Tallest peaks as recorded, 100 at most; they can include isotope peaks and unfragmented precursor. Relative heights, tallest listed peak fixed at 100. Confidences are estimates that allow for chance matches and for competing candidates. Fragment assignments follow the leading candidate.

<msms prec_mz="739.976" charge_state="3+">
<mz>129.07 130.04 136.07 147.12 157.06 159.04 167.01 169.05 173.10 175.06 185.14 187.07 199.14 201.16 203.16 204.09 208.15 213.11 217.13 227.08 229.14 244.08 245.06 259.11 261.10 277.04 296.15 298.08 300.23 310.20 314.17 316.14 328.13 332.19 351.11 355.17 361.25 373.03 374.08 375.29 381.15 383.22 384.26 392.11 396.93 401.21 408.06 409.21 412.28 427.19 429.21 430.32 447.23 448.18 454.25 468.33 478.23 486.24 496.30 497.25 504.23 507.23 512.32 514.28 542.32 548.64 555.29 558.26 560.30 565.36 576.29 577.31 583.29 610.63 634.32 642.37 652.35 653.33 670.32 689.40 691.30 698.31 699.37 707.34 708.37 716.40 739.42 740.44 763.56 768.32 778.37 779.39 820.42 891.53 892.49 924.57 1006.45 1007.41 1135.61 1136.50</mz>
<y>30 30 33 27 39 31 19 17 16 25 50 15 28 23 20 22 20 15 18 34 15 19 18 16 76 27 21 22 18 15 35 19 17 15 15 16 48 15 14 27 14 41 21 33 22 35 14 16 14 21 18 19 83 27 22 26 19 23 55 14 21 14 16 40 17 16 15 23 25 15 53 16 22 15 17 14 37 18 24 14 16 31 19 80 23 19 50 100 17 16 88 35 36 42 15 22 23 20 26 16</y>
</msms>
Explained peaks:
m/z 147.12: y1
m/z 204.09: y2
m/z 261.10: y3
m/z 447.23: y4
m/z 576.29: y5
m/z 778.37: y7
m/z 891.53: y8
m/z 1006.45: y9
m/z 1135.61: y10
m/z 185.14: b2
m/z 314.17: b3
m/z 401.21: b4
m/z 514.28: b5
m/z 768.32: b7
m/z 542.32: b10++
m/z 429.21: y4-H2O
m/z 296.15: b3-H2O
m/z 383.22: b4-H2O
m/z 496.30: b5-H2O
m/z 583.29: b6-H2O
m/z 670.32: b7-H3PO4
m/z 157.06: a2
m/z 486.24: a5
m/z 159.04: immonium W
m/z 448.18: y4 iso1
m/z 497.25: b5-H2O iso1
m/z 577.31: y5 iso1
m/z 779.39: y7 iso1
m/z 892.49: y8 iso1
m/z 1136.50: y10 iso1
Putative peptide: SPESLSS[+79.9663]PAM[+15.9949]EDLAMEWGGK, 0.80 or SPESLS[+79.9663]SPAM[+15.9949]EDLAMEWGGK, 0.20
Positional isomers that this scan does not fully resolve.

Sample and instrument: The sample derives from Mus musculus. MS instrument: Orbitrap Fusion Lumos. Fragment m/z values are accurate only to about 0.5.